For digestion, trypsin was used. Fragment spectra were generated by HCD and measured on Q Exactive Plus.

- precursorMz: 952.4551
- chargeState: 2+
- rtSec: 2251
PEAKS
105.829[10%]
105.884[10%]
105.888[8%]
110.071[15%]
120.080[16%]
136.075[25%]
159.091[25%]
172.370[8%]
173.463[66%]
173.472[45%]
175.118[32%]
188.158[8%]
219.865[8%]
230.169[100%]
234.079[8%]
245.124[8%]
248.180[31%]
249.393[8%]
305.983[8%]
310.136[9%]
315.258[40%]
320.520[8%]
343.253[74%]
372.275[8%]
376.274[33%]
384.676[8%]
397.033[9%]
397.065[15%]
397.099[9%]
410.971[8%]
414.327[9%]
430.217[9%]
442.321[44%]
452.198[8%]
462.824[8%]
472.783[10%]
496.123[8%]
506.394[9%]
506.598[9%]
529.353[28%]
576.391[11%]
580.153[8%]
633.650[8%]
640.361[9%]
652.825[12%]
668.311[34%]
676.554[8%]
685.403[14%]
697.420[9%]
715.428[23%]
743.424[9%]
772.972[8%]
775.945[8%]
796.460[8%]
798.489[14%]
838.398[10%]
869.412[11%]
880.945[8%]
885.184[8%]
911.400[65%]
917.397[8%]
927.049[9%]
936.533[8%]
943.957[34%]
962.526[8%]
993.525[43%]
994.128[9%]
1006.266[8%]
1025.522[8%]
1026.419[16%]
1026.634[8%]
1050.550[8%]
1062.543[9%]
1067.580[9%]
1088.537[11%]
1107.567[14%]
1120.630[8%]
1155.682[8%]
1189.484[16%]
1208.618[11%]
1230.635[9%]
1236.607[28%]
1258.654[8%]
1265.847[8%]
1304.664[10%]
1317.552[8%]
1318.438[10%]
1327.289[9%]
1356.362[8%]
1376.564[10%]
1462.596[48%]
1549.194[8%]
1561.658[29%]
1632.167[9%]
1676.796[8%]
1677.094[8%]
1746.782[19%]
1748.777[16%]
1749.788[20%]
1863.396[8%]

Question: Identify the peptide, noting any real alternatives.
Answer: (tmt)-LVSWYDNEWGYSR
Estimated confidence: 90%

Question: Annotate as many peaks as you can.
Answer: [(175.118, "y1 +R"), (668.311, "y5"), (911.400, "y7 +NE"), (1026.419, "y8 +D"), (1189.484, "y9 +Y"), (1462.596, "y11 +SW"), (1561.658, "y12 +V"), (343.253, "b1 +(tmt)-L"), (442.321, "b2 +V"), (529.353, "b3 +S"), (715.428, "b4 +W"), (993.525, "b6 +YD"), (1107.567, "b7 +N"), (1236.607, "b8 +E"), (245.124, "y2-NH3"), (697.420, "b4-H2O"), (315.258, "a1"), (414.327, "a2"), (1208.618, "a8"), (943.957, "prec-NH3++"), (136.075, "Imm-Y"), (159.091, "Imm-W"), (230.169, "whole tag")]

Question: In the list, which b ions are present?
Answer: b1, b2, b3, b4, b6, b7 and b8.

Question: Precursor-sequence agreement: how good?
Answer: Referenced to the computed m/z of 952.4625, the error is -7.7 ppm.

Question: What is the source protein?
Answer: Glyceraldehyde-3-phosphate dehydrogenase (CTHT_0004880, G0RXZ8, Chaetomium thermophilum), residues 309 to 321.

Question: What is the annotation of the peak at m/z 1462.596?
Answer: m/z 1462.596 is due to y11, that is, the last 11 residues (SWYDNEWGYSR), charge 1+.